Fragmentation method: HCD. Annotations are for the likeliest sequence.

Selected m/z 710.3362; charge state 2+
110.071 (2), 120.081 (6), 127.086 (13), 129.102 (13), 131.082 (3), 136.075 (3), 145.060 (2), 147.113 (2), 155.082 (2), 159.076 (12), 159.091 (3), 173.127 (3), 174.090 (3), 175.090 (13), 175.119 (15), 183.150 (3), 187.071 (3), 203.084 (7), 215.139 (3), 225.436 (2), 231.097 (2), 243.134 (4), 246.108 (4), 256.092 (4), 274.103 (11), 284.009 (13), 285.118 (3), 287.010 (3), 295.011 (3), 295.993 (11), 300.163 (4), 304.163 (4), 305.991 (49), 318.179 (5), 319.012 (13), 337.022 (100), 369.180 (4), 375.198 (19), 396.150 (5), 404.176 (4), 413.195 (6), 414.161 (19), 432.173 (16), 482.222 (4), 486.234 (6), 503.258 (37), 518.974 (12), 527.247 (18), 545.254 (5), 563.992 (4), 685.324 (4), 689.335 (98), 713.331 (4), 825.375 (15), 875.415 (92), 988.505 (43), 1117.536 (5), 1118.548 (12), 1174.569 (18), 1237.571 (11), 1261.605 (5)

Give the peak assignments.
y1 175.12; y2 304.16; y3 375.20; y4 503.26; y5 689.34; y6 875.42; y7 988.51; y8 1117.54; y9 1174.57; y10 1261.61; b2 159.08; b3 246.11; b5 432.17; b6 545.25; y4-NH3 486.23; b4-H2O 285.12; b5-H2O 414.16; b6-H2O 527.25; b7-H2O 713.33; a2 131.08; a5 404.18; internal-GS 145.06; internal-GE 187.07; internal-EL-CO 215.14; internal-EL 243.13; internal-SGE-H2O 256.09; internal-SGE 274.10; immonium W 159.09

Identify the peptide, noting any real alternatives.
TGSGELWWQAER
Reliability: very high, 99%
Could also be: none